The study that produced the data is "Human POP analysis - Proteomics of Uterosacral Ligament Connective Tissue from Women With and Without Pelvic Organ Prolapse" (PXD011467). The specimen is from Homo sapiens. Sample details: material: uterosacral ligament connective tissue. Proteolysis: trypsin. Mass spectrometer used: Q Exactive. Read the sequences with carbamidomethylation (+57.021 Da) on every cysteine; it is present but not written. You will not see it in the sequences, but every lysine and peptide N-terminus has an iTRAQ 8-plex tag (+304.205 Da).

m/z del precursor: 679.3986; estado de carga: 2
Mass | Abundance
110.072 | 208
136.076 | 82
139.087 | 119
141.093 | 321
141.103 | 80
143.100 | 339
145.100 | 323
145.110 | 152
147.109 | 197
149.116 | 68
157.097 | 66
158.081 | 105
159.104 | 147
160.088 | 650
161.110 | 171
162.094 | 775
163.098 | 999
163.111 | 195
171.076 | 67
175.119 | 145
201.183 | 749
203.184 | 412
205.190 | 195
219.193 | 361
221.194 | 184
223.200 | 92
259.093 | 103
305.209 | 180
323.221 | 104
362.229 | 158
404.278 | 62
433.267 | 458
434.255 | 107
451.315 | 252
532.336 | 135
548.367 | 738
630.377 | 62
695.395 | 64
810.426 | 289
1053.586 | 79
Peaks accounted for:
451.315 y1+ +K
548.367 y2+ +P
433.267 b2+ +AG
532.336 b3+ +V
695.395 b4+ +Y
810.426 b5+ +D
136.076 immonium Y
305.209 cleaved tag
Interpretation: AGVYDPK
Posterior probability: 0.60
Other possibilities: AGVYPDK, 0.15; other, 0.25
Precursor neutral mass: 1356.783 Da